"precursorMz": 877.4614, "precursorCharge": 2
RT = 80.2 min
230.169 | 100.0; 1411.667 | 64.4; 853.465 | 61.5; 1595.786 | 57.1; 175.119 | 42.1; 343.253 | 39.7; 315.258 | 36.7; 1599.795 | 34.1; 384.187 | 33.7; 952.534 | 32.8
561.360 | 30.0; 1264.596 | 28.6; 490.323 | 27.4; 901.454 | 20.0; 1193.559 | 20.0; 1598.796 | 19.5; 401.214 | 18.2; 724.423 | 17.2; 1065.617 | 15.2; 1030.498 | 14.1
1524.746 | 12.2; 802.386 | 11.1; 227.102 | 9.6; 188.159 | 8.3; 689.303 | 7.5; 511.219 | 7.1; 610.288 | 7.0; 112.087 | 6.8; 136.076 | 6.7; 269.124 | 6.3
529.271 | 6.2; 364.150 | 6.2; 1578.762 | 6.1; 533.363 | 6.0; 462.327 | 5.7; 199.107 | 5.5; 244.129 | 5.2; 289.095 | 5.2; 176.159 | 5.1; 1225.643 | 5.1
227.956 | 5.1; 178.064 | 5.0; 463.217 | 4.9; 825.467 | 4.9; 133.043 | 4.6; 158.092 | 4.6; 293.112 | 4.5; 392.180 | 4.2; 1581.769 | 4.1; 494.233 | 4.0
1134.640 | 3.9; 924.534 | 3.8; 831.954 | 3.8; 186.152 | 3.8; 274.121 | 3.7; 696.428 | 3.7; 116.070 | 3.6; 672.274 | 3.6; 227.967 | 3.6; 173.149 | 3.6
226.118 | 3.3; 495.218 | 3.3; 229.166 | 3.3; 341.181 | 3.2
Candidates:
1) [TMT6plex]-IFAYEVLC[Carbamidomethyl]QPER: 99%
Explained intensity: 78%
Cleavages seen: 10 of 11
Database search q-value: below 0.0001
Measured neutral mass: 1752.908 Da
Stretches of unproven order: P10-E11
Peaks accounted for:
175.119 → y(1)
401.214 → y(3)
529.271 → y(4)
689.303 → y(5)
802.386 → y(6)
901.454 → y(7)
1030.498 → y(8)
1193.559 → y(9)
1264.596 → y(10)
1411.667 → y(11)
343.253 → b(1)
490.323 → b(2)
561.360 → b(3)
724.423 → b(4)
853.465 → b(5)
952.534 → b(6)
1065.617 → b(7)
1225.643 → b(8)
158.092 → y(1)-17
384.187 → y(3)-17
672.274 → y(5)-17
315.258 → a(1)
462.327 → a(2)
533.363 → a(3)
696.428 → a(4)
825.467 → a(5)
924.534 → a(6)
199.107 → int(PE-28)
226.118 → int(QP)
227.102 → int(PE)
274.121 → int(LC[Carbamidomethyl])
289.095 → int(C[Carbamidomethyl]Q)
293.112 → int(YE)
364.150 → int(AYE)
392.180 → int(YEV)
463.217 → int(AYEV)
511.219 → int(FAYE)
112.087 → imm. R-17
133.043 → imm. C(cam)
136.076 → imm. Y
230.169 → intact tag

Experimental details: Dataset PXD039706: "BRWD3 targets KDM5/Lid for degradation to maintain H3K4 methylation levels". Taxon: Drosophila melanogaster. 18-24 h embryos lysed in NP40 buffer; anti-HA magnetic bead IP; methanol/chloroform precipitation, trypsin digestion, TMT10plex labelling, pooled; MudPIT (C18/SCX) nanoLC-MS/MS with data-dependent HCD on Orbitrap. Sample details: material: embryos; time: 18-24 h after egg laying; extract: anti-HA immunoprecipitation; mixed conditions: BRWD3-HA IP and Oregon-R control IP, 3 replicates each. Peptides were produced with trypsin as the protease. Acquisition details: instrument Orbitrap Fusion, fragmentation HCD.